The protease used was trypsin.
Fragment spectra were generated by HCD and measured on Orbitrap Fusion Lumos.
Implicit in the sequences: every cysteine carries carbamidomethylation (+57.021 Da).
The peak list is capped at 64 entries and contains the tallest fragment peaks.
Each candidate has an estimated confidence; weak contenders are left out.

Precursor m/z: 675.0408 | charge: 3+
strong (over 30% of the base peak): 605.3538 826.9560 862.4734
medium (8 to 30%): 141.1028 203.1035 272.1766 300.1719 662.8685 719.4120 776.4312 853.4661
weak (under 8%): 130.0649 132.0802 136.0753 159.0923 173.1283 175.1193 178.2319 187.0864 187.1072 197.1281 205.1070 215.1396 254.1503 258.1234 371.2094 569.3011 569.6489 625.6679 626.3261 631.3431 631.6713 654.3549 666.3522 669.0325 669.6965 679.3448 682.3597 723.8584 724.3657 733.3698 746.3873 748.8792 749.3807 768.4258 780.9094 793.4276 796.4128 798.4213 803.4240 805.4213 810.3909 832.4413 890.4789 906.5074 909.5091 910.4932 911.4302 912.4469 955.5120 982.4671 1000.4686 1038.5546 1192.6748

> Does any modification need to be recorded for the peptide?
No modifications to list.

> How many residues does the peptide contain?
Peptide length = 17 residues.

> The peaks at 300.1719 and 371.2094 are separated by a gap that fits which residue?
Here the gap is 71.0375, a match for alanine (A) with its residue mass of 71.0371.

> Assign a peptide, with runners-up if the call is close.
LWATNLDPELVRPTLER (very high)

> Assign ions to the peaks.
- immonium W, 159.0923
- y1, 175.1193
- internal TL-H2O, 197.1281
- internal TL, 215.1396
- internal WA, 258.1234
- a2, 272.1766
- b2, 300.1719
- b3, 371.2094
- y10²⁺, 605.3538
- y11-NH3²⁺, 654.3549
- y11²⁺, 662.8685
- p-H2O³⁺, 669.0325
- b6-NH3, 682.3597
- y12²⁺, 719.4120
- y13²⁺, 776.4312
- y14²⁺, 826.9560
- y15-H2O²⁺, 853.4661
- y15²⁺, 862.4734
- y16²⁺, 955.5120
- y10-NH3, 1192.6748

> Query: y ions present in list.
y1, y10, y11, y12, y13, y14, y15 and y16.

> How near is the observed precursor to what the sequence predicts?
The error is +5.3 ppm, given a calculated m/z of 675.0372.